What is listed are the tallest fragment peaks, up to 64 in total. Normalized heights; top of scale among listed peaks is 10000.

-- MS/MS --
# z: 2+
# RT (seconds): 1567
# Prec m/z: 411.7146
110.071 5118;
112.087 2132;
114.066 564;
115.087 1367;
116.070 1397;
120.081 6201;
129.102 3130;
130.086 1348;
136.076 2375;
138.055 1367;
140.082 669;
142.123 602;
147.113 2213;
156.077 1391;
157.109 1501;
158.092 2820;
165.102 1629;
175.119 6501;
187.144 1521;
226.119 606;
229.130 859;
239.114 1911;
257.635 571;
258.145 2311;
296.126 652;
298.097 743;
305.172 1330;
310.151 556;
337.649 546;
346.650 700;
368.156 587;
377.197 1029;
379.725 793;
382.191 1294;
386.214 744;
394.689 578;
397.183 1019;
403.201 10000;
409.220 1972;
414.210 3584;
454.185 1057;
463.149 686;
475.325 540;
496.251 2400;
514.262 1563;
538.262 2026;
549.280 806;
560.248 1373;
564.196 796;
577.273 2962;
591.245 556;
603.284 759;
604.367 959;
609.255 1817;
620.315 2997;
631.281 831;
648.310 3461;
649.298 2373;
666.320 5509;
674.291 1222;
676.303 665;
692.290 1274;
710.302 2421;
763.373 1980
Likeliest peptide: RAGEAYR - 85% or RAGEYAR - 10%
The order of two neighbouring residues is in doubt.
Modifications: none; Chemical formula: C34H55N13O11; Calculated mass: 821.4144 Da; Precursor mass error: +0.3 ppm; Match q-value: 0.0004; Cleavage: one end was not made by the enzyme
Marked peaks, assuming the first: precursor-NH3++ 403.201; y1 175.119; y6 666.320; b4 414.210; b6 648.310; a6 620.315; y5-H2O 577.273; y1-NH3 158.092; Y immonium 136.076; y6-NH3 649.298; R-NH3 immonium 112.087; y4 538.262; y3 409.220; y1-H2O 157.109; b4-NH3 397.183; b6-NH3 631.281; a4 386.214

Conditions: The digesting enzyme was trypsin. Note that the data were acquired on Orbitrap Exploris 480 with HCD fragmentation.